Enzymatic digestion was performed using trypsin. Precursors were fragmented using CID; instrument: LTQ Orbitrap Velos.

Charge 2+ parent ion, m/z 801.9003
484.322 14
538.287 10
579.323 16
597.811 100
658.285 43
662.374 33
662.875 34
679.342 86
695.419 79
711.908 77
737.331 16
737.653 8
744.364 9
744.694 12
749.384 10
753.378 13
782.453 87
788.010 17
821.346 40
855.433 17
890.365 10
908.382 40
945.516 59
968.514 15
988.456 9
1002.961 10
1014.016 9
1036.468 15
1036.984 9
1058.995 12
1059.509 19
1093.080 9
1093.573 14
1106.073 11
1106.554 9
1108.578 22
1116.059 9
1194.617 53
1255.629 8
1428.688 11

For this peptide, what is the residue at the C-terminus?
R (arginine).

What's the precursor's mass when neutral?
1601.786 Da, which is the difference m/z − 1.00728 multiplied by 2.

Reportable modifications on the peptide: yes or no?
None to report.

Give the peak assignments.
484.322 -> y4, 695.419 -> y6, 782.453 -> y7, 945.516 -> y8, 1108.578 -> y9, 1255.629 -> y10, 658.285 -> b5, 821.346 -> b6, 908.382 -> b7, 1428.688 -> b12, 890.365 -> b7-H2O

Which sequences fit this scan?
AFEFYYSPNPLVR
Probability correct: 0.99

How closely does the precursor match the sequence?
Compared with the calculated m/z (801.9012), the error amounts to -1.1 ppm.

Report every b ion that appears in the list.
b5, b6, b7 and b12.